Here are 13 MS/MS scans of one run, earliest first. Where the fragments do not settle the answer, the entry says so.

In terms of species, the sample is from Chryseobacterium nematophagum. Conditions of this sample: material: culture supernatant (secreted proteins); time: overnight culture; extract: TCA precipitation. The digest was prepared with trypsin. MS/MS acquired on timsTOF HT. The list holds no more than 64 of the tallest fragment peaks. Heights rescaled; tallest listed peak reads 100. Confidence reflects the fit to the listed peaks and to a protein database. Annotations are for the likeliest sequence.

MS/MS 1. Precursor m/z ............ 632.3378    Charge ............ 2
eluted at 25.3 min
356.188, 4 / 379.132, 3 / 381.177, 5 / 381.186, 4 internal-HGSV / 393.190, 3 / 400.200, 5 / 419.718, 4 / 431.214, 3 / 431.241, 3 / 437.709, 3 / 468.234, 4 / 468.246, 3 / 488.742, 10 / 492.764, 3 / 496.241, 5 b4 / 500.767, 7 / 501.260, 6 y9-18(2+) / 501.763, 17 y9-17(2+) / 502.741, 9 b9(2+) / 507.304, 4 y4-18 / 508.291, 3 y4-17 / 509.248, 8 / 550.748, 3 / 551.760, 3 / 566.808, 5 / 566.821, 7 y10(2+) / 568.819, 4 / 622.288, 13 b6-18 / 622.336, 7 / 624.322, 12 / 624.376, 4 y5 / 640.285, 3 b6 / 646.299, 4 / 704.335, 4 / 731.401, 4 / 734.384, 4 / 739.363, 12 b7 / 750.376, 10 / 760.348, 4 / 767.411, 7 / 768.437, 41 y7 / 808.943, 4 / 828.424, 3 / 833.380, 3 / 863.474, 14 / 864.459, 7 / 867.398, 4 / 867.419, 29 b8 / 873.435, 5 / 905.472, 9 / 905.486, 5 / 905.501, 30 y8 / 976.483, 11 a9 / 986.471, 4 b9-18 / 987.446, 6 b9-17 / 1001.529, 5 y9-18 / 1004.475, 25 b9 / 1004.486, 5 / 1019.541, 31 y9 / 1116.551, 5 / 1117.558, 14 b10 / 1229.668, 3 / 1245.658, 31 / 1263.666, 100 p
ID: MLNHGSVQHLK 99%
Mods: none; Precursor error: +4.5 ppm; Neutral mass: 1262.661 Da

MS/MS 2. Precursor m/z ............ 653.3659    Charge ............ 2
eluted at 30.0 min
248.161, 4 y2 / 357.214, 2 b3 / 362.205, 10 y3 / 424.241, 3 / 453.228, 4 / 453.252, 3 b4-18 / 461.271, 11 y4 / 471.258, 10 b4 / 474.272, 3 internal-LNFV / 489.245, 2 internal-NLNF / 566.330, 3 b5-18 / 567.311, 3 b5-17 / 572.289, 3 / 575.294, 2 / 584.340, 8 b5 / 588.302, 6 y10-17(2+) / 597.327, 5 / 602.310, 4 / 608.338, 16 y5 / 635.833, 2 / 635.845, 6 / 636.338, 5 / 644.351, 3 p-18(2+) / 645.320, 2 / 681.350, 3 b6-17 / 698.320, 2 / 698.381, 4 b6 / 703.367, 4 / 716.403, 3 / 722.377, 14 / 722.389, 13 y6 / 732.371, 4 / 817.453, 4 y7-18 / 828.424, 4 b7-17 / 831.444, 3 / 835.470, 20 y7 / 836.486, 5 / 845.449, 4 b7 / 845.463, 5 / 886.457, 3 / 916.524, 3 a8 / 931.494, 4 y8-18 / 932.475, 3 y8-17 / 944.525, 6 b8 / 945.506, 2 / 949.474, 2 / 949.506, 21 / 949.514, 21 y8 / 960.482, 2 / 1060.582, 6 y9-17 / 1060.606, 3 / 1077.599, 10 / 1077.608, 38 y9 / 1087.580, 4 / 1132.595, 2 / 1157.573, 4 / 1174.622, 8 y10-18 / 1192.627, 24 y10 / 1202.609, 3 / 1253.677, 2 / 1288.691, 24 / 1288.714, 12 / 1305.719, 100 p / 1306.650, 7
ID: LDKNLNFVNTK 99%
Mods: none; Precursor error: +6.4 ppm; Neutral mass: 1304.717 Da

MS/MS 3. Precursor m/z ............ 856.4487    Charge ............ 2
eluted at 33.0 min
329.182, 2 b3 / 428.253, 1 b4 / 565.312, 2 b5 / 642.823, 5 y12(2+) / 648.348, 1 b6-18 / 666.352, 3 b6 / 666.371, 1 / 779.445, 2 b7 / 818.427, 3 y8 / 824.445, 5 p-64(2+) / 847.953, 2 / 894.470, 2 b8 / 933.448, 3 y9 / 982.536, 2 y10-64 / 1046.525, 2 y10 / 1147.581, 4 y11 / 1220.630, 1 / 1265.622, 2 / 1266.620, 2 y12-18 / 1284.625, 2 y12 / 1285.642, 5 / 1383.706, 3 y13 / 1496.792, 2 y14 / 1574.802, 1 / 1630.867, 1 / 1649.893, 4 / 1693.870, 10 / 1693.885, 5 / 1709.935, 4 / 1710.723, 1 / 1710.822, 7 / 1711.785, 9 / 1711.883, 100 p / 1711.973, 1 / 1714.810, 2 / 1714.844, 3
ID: SQLVHTLN[+0.9840]GSAM[+15.9949]ALPR 90%
Mods: deamidation on N8 and oxidation on M12; Precursor error: +6.2 ppm; Neutral mass: 1710.883 Da

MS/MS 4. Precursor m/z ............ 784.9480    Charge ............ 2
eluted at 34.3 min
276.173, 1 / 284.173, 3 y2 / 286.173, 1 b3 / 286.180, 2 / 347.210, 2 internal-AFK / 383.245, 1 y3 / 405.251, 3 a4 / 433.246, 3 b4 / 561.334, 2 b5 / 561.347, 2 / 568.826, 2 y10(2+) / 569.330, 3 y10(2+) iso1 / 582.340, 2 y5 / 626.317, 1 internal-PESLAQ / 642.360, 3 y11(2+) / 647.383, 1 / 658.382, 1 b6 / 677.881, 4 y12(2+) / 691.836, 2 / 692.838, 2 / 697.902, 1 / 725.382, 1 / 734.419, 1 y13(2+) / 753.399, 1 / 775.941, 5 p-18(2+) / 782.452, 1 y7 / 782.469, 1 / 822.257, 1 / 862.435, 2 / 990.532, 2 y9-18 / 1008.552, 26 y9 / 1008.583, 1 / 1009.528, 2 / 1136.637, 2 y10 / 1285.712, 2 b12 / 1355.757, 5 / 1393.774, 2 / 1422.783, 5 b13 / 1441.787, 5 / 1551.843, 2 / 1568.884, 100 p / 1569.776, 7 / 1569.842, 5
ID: TIAFKPESLAQVHK 99%
Mods: none; Precursor error: +5.9 ppm; Neutral mass: 1567.881 Da

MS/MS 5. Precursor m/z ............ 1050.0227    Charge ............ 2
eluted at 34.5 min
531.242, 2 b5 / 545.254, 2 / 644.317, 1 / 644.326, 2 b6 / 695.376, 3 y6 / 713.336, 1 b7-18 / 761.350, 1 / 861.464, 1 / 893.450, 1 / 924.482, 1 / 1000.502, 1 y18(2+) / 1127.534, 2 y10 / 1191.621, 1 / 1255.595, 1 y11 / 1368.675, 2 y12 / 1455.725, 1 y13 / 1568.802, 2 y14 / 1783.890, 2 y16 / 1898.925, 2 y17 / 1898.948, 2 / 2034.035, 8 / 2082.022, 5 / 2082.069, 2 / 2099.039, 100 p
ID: VTDNTLSLQGM[+15.9949]EVSMTTKK 85%
Mods: oxidation on M11; Precursor error: +1.1 ppm; Neutral mass: 2098.031 Da

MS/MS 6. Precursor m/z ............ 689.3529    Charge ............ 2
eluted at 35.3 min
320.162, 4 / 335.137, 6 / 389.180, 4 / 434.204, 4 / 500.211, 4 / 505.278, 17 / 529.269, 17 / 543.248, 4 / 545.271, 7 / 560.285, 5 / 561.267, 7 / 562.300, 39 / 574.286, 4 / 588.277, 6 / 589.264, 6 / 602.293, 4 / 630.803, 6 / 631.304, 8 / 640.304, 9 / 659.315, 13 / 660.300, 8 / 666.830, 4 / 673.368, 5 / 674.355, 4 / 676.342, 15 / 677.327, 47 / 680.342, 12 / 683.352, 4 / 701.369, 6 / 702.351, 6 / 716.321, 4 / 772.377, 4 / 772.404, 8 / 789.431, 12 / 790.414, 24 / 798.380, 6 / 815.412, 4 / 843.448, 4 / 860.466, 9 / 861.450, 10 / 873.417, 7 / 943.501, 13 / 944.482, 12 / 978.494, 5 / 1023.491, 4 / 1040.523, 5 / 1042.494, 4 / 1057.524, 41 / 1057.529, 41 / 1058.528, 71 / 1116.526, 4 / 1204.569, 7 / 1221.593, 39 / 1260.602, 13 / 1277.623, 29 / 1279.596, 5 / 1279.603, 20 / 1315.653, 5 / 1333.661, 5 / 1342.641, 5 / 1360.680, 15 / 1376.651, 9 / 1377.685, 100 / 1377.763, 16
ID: not identified
Neutral mass: 1376.691 Da

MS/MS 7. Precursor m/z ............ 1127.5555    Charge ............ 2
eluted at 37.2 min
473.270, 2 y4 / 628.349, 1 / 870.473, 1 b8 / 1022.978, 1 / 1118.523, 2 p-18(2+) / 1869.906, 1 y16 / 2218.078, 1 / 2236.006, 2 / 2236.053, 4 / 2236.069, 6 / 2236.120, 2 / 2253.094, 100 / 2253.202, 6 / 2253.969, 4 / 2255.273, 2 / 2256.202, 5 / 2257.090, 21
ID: GIVDKN[+0.9840]IEAYNEESFAPQTK 20%; else GIVDKNIEAYN[+0.9840]EESFAPQTK 15%; else GIVDKNIEAYNEESFAPQTK selected as M+1 10%
Neutral mass: 2253.096 Da

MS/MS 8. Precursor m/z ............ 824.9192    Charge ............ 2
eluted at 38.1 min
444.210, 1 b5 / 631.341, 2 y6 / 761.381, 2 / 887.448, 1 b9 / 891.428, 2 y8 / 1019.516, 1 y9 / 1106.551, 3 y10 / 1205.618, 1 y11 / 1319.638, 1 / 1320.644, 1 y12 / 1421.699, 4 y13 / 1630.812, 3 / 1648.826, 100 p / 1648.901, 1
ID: AGVTDVSKEMGGIQEK 90%
Mods: none; Precursor error: +6.1 ppm; Neutral mass: 1647.824 Da

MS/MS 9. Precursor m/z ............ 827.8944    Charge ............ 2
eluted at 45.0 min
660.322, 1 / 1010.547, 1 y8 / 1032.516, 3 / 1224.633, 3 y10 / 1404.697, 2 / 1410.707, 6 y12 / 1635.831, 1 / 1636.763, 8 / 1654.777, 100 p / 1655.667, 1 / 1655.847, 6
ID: EDADVDRELNGFFK 60%
Neutral mass: 1653.774 Da

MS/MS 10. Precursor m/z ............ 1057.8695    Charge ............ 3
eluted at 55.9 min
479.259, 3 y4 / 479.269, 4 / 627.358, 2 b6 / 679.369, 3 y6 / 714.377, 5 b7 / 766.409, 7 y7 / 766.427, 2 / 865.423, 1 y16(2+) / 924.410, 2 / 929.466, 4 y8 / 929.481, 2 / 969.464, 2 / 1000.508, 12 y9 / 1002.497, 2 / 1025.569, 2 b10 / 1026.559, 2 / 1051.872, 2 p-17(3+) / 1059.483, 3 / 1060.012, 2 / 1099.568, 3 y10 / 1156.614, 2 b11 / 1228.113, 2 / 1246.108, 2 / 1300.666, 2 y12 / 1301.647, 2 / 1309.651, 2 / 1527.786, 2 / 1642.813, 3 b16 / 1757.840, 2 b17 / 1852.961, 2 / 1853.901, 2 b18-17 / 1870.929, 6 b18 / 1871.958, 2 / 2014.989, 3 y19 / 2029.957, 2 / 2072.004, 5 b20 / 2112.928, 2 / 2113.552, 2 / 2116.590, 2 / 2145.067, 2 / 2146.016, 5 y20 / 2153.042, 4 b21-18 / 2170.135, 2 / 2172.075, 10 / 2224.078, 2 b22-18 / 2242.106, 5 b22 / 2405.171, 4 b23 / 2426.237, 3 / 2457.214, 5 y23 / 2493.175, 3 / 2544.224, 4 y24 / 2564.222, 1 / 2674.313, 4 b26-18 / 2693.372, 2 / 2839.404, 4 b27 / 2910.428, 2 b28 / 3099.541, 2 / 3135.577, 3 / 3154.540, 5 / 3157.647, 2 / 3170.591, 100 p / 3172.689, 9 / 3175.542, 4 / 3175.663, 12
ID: VNKDVASPTIMGLDSNN[+0.9840]LSNVAYSSIFANK selected as M+1 85%
Mods: deamidation on N17; Neutral mass: 3170.587 Da (M+1 peak)

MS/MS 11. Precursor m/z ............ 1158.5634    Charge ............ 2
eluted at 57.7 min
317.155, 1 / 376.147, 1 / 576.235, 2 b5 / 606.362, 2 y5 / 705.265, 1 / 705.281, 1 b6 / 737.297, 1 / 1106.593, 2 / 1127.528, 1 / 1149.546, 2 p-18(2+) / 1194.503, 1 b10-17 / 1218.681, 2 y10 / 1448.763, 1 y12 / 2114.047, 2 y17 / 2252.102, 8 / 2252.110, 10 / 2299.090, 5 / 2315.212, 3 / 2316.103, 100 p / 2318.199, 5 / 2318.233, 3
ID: SDLEMQ[+0.9840]YETLQEELM[+15.9949]ALKK 85%; else SDLEMQYETLQEELM[+15.9949]ALKK selected as M+1 5%
Deamidation and a 13C precursor both add about 1 Da.
Mods: deamidation on Q6 and oxidation on M15; Precursor error: +9.1 ppm; Neutral mass: 2315.112 Da

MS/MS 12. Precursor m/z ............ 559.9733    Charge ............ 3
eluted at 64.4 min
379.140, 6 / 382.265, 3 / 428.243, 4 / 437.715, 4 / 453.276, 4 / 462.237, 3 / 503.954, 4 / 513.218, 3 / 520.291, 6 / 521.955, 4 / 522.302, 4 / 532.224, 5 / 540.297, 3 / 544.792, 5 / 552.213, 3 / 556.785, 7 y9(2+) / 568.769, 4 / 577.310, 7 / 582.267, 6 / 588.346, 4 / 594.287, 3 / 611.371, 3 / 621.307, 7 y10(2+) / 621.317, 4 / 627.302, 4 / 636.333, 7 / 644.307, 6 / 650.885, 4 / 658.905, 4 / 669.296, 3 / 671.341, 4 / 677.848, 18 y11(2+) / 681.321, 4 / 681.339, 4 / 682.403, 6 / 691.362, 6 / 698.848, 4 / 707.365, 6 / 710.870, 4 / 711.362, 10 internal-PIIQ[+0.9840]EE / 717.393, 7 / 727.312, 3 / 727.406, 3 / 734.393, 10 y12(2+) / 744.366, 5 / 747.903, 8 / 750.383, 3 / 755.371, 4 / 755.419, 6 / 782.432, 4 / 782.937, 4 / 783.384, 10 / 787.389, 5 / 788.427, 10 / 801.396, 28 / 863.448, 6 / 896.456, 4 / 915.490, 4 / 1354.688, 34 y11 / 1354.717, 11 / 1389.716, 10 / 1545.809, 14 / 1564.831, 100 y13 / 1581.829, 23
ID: IPIIQ[+0.9840]EEVEKFFGK 70%
Neutral mass: 1676.898 Da

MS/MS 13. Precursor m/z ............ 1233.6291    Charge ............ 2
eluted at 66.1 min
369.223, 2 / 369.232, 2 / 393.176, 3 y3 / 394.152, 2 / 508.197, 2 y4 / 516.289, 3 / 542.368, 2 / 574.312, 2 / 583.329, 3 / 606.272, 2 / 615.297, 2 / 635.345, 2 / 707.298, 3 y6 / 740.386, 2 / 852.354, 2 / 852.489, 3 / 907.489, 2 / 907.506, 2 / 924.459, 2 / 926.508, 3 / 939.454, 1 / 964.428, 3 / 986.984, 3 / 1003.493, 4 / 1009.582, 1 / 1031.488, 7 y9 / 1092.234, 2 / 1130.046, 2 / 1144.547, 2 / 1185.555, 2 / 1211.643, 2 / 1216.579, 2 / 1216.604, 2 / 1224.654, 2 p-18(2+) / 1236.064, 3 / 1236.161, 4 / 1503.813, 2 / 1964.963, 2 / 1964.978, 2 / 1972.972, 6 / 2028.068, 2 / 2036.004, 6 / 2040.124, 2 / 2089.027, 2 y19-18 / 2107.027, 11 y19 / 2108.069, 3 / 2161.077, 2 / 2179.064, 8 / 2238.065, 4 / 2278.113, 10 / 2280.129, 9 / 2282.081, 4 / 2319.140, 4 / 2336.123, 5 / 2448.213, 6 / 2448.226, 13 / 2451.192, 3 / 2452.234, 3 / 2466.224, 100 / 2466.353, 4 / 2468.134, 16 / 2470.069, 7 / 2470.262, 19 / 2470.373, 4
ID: FVLPIPQDAINLNPNIAQN[+0.9840]PNY 40%; else FVLPIPQDAINLNPNIAQ[+0.9840]NPNY 10%; else FVLPIPQDAINLNPNIAQNPN[+0.9840]Y 5%
The fragments leave the site open.
Neutral mass: 2465.244 Da